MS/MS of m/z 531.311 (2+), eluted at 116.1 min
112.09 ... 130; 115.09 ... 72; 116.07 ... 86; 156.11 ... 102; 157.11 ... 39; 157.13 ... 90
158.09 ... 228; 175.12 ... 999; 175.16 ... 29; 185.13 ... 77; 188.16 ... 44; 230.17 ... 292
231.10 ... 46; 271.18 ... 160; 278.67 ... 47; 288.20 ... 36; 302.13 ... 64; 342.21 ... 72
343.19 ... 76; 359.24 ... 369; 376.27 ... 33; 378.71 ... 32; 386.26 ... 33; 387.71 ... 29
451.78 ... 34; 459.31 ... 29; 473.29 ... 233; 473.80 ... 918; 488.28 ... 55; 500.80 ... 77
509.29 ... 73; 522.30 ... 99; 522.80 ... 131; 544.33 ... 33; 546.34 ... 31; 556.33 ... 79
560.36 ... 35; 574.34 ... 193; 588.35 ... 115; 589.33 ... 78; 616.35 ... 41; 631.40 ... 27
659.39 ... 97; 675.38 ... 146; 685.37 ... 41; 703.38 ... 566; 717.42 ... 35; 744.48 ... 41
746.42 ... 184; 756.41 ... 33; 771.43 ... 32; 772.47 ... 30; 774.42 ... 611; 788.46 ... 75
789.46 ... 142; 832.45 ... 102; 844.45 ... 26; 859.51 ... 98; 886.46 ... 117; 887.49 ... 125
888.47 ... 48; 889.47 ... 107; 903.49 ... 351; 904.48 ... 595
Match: DK[+229.1629]TEALR (0.99)
Formula: C42[13C]4H81N12[15N]O15; Share of listed intensity explained: 73%; Cleavages seen: 6 of 6; Order not fixed by the main ion series: none
Marked peaks: 175.12 = y1 +R | 288.20 = y2 +L | 359.24 = y3 +A | 488.28 = y4 +E | 589.33 = y5 +T | 473.80 = y6^2+ +K[+229.1629] | 473.29 = b2 +DK[+229.1629] | 574.34 = b3 +T | 703.38 = b4 +E | 774.42 = b5 +A | 387.71 = b5^2+ | 887.49 = b6 +L | 157.11 = y1-18 | 158.09 = y1-17 | 271.18 = y2-17 | 342.21 = y3-17 | 556.33 = b3-18 | 685.37 = b4-18 | 343.19 = b4-18^2+ | 756.41 = b5-18 | 378.71 = b5-18^2+ | 546.34 = a3 | 675.38 = a4 | 746.42 = a5 | 859.51 = a6 | 522.30 = precursor-18^2+ | 522.80 = precursor-17^2+ | 157.13 = int AL-28 | 185.13 = int AL | 231.10 = int TE | 302.13 = int TEA | 459.31 = int K[+229.1629]T | 588.35 = int K[+229.1629]TE | 659.39 = int K[+229.1629]TEA | 112.09 = imm R-17 | 230.17 = whole tag

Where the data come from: Sampled organism(s): Chlamydomonas reinhardtii. The sample: method: TMT 6-plex, Q Exactive Plus. The proteins were cleaved with trypsin. Peptide fragmentation: HCD.